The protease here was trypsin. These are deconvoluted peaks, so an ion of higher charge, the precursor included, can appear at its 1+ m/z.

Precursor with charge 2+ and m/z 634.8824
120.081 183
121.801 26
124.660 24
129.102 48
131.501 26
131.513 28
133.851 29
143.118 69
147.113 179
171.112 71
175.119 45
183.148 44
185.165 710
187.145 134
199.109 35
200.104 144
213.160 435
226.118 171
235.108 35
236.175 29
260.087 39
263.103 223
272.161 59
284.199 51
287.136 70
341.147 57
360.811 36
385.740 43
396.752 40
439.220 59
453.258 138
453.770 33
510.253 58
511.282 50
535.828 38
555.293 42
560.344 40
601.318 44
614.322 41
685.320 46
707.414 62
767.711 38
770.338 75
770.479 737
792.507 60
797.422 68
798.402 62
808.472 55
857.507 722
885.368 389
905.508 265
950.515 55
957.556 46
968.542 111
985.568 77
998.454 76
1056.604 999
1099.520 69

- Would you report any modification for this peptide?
  Negative.

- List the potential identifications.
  {"IVAQSPLSNVIK": "99%"}

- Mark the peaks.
  147.113 y1 | 560.344 y5 | 770.479 y7 | 385.740 y7++ | 857.507 y8 | 985.568 y9 | 1056.604 y10 | 213.160 b2 | 284.199 b3 | 129.102 y1-H2O | 968.542 y9-NH3 | 185.165 a2 | 143.118 internal VA-CO | 171.112 internal VA | 200.104 internal AQ | 287.136 internal AQS

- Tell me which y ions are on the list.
  y1, y5, y7, y8, y9 and y10.

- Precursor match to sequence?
  The error is +0.2 ppm, given a calculated m/z of 634.8823.

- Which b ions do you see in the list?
  b2 and b3.

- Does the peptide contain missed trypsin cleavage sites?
  Missed cleavages: none.